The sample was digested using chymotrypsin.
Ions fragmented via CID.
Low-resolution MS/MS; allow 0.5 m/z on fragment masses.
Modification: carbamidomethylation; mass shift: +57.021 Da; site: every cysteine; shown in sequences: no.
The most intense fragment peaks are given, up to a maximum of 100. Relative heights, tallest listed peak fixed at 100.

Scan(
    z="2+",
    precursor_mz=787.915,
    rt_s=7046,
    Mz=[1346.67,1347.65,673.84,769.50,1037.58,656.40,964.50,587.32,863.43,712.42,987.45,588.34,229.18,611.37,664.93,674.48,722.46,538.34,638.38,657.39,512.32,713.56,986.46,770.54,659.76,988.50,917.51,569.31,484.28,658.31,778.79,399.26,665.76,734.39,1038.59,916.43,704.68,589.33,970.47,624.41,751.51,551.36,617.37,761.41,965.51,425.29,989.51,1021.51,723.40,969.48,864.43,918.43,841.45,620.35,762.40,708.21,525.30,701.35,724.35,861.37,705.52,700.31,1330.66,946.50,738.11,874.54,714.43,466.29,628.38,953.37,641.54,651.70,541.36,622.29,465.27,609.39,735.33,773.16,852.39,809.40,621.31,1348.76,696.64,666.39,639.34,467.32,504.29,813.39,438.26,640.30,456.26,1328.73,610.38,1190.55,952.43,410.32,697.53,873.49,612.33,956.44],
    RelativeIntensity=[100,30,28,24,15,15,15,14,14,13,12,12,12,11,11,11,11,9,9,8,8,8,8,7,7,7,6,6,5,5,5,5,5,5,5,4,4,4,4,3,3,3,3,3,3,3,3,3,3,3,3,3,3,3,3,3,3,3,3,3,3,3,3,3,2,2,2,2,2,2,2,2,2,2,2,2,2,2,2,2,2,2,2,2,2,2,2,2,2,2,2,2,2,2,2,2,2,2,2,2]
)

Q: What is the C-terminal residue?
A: L/I, that is, leucine or isoleucine.

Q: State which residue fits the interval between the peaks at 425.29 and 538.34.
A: That is a gap of 113.05, so it matches leucine or isoleucine (L/I) (residue mass 113.08).

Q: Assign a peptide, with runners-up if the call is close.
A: THWLPVETPEGVPL - very high

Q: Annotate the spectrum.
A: {"y2+": 229.18, "y6+": 611.37, "y7+": 712.42, "y8+": 841.45, "y10+": 1037.58, "b3+": 425.29, "b4+": 538.34, "b6+": 734.39, "b7+": 863.43, "b8+": 964.50, "b12+": 1346.67, "b12++": 673.84, "b13++": 722.46, "b5-H2O+": 617.37, "b8-H2O+": 946.50, "b12-H2O+": 1328.73, "y6+ 13C": 612.33, "b6+ 13C": 735.33, "b7+ 13C": 864.43, "b8+ 13C": 965.51, "y10+ 13C": 1038.59, "b12+ 13C": 1347.65}